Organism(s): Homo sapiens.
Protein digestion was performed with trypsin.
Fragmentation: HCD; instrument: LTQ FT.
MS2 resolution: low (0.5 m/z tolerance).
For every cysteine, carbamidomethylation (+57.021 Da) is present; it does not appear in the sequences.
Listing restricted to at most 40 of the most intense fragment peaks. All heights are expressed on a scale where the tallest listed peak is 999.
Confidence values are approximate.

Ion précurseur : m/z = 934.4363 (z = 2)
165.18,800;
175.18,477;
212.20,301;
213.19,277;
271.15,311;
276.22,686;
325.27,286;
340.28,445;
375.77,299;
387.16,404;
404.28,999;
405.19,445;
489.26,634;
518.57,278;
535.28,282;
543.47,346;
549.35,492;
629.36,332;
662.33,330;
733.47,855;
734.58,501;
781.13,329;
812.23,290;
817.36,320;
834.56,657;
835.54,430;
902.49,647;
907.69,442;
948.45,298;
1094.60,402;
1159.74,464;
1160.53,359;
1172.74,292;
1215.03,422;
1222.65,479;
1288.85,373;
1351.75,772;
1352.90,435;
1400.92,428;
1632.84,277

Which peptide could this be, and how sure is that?
M[Oxidation]QQLEQM[Oxidation]LTALDQMR
P(correct): 0.99

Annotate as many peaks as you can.
175.18 -> y1+ | 549.35 -> y4+ | 662.33 -> y5+ | 733.47 -> y6+ | 834.56 -> y7+ | 1094.60 -> y9+ | 1222.65 -> y10+ | 1351.75 -> y11+ | 276.22 -> b2+ | 404.28 -> b3+ | 387.16 -> b3-NH3+ | 629.36 -> b5-NH3+ | 734.58 -> y6+ M+1 | 835.54 -> y7+ M+1 | 1352.90 -> y11+ M+1

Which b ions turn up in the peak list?
b2 and b3.

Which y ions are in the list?
y1, y4, y5, y6, y7, y9, y10 and y11.

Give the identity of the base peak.
The annotation at m/z 404.28 is b3+, which stands for the first 3 residues (MQQ), charge 1+.

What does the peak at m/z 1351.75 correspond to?
At m/z 1351.75: y11+, corresponding to the last 11 residues (EQMLTALDQMR), charge 1+.